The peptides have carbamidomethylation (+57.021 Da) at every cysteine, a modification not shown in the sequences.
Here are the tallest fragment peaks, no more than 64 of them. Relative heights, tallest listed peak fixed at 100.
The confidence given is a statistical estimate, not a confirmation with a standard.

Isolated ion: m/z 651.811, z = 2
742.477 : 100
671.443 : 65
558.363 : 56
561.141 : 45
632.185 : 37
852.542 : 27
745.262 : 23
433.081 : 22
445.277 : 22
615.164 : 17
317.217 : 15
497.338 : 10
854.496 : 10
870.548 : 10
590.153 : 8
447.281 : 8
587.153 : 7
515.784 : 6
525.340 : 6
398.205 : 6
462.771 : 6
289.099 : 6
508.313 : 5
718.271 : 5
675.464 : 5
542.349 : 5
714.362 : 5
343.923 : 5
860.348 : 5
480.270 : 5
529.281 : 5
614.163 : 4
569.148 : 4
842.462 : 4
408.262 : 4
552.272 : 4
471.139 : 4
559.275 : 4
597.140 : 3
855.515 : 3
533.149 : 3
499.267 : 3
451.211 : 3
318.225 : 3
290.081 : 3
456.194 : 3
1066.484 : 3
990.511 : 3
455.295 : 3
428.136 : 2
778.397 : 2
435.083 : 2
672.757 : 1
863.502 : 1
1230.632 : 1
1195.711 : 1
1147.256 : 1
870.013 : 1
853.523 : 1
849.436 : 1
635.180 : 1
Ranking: unassigned
Observed mass: 1301.607 Da

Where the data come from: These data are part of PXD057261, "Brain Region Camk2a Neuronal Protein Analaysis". Sample species: Mus musculus. Brain tissue sonicated in urea/SDS lysis buffer, lipid and nucleic acid removal, pre-clearing, enrichment of azide-labelled proteins on DBCO agarose beads, digestion, desalting; nanoElute C18 25 cm, 32 min gradient, timsTOF Pro DDA-PASEF. Conditions of this sample: extract: BONCAT-labelled protein enrichment (DBCO beads). Protein cleavage by trypsin. Run on timsTOF Pro.